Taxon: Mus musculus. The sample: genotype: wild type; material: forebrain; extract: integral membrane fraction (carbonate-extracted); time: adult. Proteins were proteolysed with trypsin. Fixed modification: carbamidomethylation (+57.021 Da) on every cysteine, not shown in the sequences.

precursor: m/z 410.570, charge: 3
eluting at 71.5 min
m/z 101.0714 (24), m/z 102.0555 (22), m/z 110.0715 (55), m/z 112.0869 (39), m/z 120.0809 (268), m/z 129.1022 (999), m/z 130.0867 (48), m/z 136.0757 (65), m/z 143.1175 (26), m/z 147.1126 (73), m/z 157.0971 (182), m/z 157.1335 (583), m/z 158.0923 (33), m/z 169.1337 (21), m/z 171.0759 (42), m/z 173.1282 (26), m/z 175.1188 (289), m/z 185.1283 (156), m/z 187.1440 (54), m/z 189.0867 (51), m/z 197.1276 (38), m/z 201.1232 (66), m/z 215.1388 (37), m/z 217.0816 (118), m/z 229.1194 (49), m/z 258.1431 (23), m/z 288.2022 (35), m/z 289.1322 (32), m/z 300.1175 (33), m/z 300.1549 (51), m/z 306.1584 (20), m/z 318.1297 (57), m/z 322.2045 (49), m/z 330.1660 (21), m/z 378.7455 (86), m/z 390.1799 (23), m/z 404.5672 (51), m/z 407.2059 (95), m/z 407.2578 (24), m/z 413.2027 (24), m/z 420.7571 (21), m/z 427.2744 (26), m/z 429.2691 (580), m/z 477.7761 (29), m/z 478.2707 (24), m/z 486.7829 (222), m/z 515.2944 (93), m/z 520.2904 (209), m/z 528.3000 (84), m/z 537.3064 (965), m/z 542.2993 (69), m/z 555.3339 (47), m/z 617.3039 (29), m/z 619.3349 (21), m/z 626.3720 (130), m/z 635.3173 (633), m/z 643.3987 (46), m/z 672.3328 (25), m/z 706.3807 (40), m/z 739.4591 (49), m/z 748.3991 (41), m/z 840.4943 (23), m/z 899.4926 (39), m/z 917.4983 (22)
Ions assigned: 129.1022 -> a2, 537.3064 -> y9(2+), 157.1335 -> int LA-CO, 429.2691 -> y7(2+), 175.1188 -> y1, 486.7829 -> y8(2+), 157.0971 -> b2, 185.1283 -> int LA, 626.3720 -> y5-NH3, 217.0816 -> int TD, 378.7455 -> y6(2+), 528.3000 -> b10(2+), 201.1232 -> int VT, 318.1297 -> int TDT, 187.1440 -> int TL-CO, 404.5672 -> precursor-H2O(3+), 189.0867 -> int TD-CO, 739.4591 -> y6-NH3, 322.2045 -> y5(2+), 555.3339 -> y4-NH3, 643.3987 -> y5, 112.0869 -> imm. R-NH3, 197.1276 -> int TL-H2O, 215.1388 -> int TL, 158.0923 -> y1-NH3, 300.1175 -> int TDT-H2O, 477.7761 -> y8-H2O(2+), 427.2744 -> y3-NH3, 173.1282 -> int VT-CO, 101.0714 -> imm. Q, 478.2707 -> y8-NH3(2+), 258.1431 -> b3, 330.1660 -> int DTL, 420.7571 -> y7-NH3(2+)
Interpretation: GVTDTLAQIRR
Chance of being right: 99%
Mods: none | Calculated monoisotopic mass: 1228.6888 Da | Intensity explained: 70% | Backbone bonds with an ion: 6 of 10 | Protein: SRC kinase signaling inhibitor 1 (Srcin1, Q9QWI6) | Location: 884-894 | Taxon: Mus musculus